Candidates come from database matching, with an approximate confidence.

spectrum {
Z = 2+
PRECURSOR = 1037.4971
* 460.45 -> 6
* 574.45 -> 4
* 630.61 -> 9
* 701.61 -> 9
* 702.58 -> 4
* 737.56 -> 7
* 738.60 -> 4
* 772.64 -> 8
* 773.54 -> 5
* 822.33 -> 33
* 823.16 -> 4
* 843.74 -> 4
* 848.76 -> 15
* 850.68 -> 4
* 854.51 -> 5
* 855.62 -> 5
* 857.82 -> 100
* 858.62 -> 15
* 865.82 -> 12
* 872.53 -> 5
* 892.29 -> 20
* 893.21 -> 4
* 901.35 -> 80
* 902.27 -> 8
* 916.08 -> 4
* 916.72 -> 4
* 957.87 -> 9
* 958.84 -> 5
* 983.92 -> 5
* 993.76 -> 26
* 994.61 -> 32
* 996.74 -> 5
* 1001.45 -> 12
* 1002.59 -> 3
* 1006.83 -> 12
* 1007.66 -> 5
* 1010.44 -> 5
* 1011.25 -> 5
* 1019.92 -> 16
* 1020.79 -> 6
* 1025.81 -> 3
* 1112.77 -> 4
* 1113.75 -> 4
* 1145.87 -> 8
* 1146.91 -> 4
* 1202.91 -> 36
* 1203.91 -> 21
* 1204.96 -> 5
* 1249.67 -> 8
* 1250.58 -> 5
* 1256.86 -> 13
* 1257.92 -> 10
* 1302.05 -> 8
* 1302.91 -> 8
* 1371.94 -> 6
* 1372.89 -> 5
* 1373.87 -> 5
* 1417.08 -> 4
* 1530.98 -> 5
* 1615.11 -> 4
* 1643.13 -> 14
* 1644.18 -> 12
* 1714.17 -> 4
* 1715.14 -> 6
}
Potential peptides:
1. NETSPEDVGGMNAAAGILTAR: confident
Modifications: none
Mass error: -0.0 ppm
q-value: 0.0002
Order not fixed by the main ion series: N1-T3, P5-E6, G10-M11, G16-I17, L18-R21
Ion assignments: 460.45 y4, 630.61 y6, 701.61 y7, 702.58 y7 iso1, 772.64 y8, 822.33 y17^2, 843.74 y9, 854.51 b8-18, 865.82 y18^2, 872.53 b8, 957.87 y10, 958.84 y10 iso1, 1145.87 y12, 1146.91 y12 iso1, 1202.91 y13, 1203.91 y13 iso1, 1302.05 y14, 1417.08 y15, 1615.11 b17, 1643.13 y17, 1644.18 y17 iso1

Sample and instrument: Sampled organism(s): Selaginella moellendorffii. Sample conditions: run type: fraction series; material: green tissue; extract: native protein extract, size exclusion chromatography; fraction: SEC fraction 23. Peptides were generated by digestion with trypsin. MS used: Orbitrap Fusion Lumos. The fragment scans are low resolution (about ±0.5 m/z).